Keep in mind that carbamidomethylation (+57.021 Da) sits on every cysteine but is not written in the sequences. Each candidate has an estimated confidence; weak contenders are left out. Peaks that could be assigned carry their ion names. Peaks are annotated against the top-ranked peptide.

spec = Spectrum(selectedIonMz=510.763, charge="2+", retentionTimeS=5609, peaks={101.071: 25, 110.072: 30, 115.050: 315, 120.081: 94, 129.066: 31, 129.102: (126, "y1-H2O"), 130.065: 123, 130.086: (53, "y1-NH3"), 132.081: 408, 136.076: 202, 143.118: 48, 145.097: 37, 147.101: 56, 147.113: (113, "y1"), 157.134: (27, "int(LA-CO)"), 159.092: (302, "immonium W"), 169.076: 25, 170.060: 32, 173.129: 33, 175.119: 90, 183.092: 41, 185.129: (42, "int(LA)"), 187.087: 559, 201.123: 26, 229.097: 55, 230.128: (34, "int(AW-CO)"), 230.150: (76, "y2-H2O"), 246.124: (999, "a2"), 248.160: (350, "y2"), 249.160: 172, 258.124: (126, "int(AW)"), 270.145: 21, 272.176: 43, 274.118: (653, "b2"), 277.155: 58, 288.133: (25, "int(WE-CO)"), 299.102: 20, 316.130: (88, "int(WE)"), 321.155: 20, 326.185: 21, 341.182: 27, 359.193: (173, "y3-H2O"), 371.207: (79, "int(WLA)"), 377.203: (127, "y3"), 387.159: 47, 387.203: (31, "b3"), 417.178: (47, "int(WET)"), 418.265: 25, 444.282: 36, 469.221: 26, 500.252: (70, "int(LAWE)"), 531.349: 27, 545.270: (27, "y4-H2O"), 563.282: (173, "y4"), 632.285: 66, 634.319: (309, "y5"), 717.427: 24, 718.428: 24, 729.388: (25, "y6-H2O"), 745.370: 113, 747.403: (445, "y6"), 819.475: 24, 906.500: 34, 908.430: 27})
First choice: SWLAWETK [very high]
PTMs: none | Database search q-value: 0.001 | Protein match: Dynein-1-beta heavy chain, flagellar inner arm I1 complex (DHC10, Q9MBF8) | Location: 2446-2453 | Taxon: Chlamydomonas reinhardtii

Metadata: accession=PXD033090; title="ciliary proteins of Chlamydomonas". Taxon: Chlamydomonas reinhardtii. Proteolysis: trypsin. Spectra were acquired by HCD fragmentation; the instrument was Q Exactive HF.